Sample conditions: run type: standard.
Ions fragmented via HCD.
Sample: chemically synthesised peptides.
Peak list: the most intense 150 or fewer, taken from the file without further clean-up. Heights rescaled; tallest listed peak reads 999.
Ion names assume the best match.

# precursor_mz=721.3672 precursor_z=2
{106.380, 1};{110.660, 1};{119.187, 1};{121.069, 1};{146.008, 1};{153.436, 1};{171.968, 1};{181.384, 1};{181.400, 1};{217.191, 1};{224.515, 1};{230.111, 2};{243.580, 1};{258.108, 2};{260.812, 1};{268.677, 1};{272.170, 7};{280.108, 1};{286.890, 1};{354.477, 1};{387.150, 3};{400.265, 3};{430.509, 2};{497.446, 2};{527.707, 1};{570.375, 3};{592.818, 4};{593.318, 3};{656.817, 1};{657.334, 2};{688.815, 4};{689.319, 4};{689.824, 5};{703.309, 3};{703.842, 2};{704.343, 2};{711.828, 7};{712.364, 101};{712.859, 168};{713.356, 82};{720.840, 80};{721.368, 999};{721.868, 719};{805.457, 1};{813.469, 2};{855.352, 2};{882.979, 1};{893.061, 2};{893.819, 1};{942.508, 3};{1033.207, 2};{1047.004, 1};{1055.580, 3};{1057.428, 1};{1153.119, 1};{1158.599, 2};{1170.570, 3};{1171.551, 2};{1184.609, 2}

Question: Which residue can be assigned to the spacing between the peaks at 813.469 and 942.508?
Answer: Spacing 129.039 -> glutamate (E), residue mass 129.043.

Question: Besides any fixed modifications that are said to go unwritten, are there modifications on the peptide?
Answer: None to report.

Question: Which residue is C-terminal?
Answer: R, arginine.

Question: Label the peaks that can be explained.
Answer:
272.170 → y2
400.265 → y3
570.375 → y5
813.469 → y7
942.508 → y8
1055.580 → y9
1184.609 → y10
592.818 → y10(2+)
657.334 → y11(2+)
258.108 → b2
387.150 → b3
1170.570 → b10
855.352 → b7-NH3
230.111 → a2
712.364 → precursor-H2O(2+)
712.859 → precursor-NH3(2+)
721.368 → precursor(2+)
593.318 → y10(2+) M+1
713.356 → precursor-NH3(2+) M+1
721.868 → precursor(2+) M+1

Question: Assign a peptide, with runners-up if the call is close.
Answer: QEELENEGLKPR (very strong)

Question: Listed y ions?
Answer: y2, y3, y5, y7, y8, y9, y10 and y11.

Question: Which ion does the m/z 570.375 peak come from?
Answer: For m/z 570.375, the assignment is y5: the last 5 residues (GLKPR), charge 1+.